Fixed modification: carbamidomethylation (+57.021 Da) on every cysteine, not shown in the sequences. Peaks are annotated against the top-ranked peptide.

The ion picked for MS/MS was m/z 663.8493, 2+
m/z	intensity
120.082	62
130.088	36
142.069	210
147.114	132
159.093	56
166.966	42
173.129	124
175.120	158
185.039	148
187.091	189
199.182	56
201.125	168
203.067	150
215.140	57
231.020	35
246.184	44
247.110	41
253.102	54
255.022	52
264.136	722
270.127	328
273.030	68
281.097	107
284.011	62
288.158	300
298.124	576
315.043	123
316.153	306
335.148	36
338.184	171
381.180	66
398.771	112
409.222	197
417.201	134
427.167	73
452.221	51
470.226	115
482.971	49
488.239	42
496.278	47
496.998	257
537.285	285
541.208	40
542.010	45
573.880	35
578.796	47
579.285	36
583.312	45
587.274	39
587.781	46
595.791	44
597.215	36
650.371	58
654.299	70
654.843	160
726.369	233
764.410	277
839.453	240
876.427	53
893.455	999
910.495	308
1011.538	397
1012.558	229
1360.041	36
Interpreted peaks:
y1-NH3	130.088
y1	147.114
b2	203.067
y2	246.184
a3	288.158
b3	316.153
b4	417.201
b5-H2O	470.226
b5	488.239
y4	496.278
b6-H2O	583.312
p-H2O²⁺	654.843
y6	726.369
y7	839.453
y8	910.495
y9	1011.538
Top hit: SDLTALTESYVK
P(correct): 99%
Modified residues: none
Monoisotopic mass: 1325.6715 Da
Error: +9.5 ppm
Share of listed intensity explained: 28%
Bonds covered: 8 of 11
From protein: Ciliary neurotrophic factor (CNTF, P26441)
Precursor neutral mass: 1325.684 Da

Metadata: The sample analysed here came from Homo sapiens. Enzyme used for proteolysis: trypsin. The technique used to fragment the peptides was HCD.